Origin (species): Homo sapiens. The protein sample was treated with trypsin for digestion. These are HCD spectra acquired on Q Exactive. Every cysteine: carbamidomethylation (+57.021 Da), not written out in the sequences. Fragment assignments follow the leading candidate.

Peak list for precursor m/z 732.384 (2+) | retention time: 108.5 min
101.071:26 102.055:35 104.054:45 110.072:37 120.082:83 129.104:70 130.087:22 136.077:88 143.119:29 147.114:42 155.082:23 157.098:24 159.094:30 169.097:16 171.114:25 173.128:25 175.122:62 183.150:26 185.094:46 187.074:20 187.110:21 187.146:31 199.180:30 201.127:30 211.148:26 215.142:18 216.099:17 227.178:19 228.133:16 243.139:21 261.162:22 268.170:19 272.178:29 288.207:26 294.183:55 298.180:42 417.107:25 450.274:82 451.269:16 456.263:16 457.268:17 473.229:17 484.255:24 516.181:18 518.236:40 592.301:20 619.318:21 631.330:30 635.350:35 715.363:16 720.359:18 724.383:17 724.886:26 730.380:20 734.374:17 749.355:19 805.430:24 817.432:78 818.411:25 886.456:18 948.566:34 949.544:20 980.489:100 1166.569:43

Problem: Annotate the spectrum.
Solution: y8 = 980.489, immonium Y = 136.077, y7 = 817.432, y1 = 175.122, b2 = 185.094, immonium M = 104.054, y9 = 1166.569, b3 = 298.180, y4 = 518.236, y5 = 631.330, immonium W = 159.094, a2 = 157.098, b4 = 484.255, y6 = 730.380, a4 = 456.263

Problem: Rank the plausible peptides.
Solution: SPLWYSVIPMDR (near certain, 99%)

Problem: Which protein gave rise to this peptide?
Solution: Zinc finger MYM-type protein 3 (ZMYM3, Q14202), residues 1330 to 1341.